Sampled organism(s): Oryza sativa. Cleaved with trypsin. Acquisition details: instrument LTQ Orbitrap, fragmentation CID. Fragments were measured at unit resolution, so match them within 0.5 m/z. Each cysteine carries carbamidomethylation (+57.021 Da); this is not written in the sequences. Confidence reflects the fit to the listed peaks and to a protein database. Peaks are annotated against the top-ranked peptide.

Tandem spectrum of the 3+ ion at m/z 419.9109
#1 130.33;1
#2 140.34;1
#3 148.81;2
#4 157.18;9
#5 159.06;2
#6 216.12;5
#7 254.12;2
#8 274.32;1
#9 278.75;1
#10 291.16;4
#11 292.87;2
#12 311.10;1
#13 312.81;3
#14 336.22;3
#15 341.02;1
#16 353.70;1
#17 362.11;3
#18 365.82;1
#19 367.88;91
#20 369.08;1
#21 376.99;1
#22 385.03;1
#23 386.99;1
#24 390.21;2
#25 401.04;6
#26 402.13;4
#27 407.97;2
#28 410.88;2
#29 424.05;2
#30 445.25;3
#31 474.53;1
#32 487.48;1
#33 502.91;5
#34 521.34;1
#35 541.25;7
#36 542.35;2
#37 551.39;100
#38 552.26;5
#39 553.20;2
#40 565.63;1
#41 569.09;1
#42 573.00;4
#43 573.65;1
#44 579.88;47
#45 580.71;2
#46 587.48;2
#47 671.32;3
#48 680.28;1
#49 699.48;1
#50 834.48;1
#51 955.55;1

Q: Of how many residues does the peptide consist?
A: 12 amino acid residues.

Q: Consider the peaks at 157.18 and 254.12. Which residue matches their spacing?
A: Taking the difference yields 96.94, in agreement with proline (P), residue mass 97.05.

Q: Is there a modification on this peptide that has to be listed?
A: None to report.

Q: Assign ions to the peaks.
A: 445.25 y4, 671.32 y6, 336.22 y6++, 502.91 y9++, 551.39 y10++, 367.88 y10+++, 579.88 y11++, 157.18 b2, 254.12 b3, 424.05 b5

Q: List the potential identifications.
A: VGPGLYPEIGKK (99%)

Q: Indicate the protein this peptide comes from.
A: Mitochondrial outer membrane protein porin 1 (VDAC1, Q6K548), residues 2 to 13; the same sequence is also encoded elsewhere (other genes: 1).